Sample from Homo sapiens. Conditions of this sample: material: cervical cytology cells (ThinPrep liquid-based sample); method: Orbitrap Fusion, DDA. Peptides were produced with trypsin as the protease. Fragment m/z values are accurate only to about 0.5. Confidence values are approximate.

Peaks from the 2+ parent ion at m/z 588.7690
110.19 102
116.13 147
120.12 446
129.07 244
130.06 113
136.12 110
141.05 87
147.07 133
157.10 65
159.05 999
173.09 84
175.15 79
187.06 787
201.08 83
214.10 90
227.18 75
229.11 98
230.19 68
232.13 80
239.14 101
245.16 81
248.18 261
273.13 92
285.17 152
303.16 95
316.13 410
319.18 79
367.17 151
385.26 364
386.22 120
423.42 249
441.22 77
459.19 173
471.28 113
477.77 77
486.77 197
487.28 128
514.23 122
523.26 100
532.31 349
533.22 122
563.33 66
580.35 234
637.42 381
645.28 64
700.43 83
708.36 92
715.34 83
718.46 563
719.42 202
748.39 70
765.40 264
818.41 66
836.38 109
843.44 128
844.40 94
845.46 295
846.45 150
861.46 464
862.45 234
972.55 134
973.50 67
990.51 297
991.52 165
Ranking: {"DAEE[Methyl]WFHTK": "90%"}
Elemental formula: C54H73N13O17
Calculated mass: 1175.5247 Da
Precursor mass error: -1.1 ppm
Share of listed intensity explained: 48%
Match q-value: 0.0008
From protein: Keratin, type I cytoskeletal 13 (KRT13, P13646)
Neutral mass: 1175.523 Da
Ion assignments: 110.19 imm H | 120.12 imm F | 129.07 y1-H2O | 147.07 y1 | 187.06 b2 | 248.18 y2 | 316.13 b3 | 385.26 y3 | 386.22 y3 isotope | 441.22 b4-H2O | 459.19 b4 | 532.31 y4 | 533.22 y4 isotope | 645.28 b5 | 718.46 y5 | 719.42 y5 isotope | 843.44 y6-H2O | 861.46 y6 | 862.45 y6 isotope | 990.51 y7 | 991.52 y7 isotope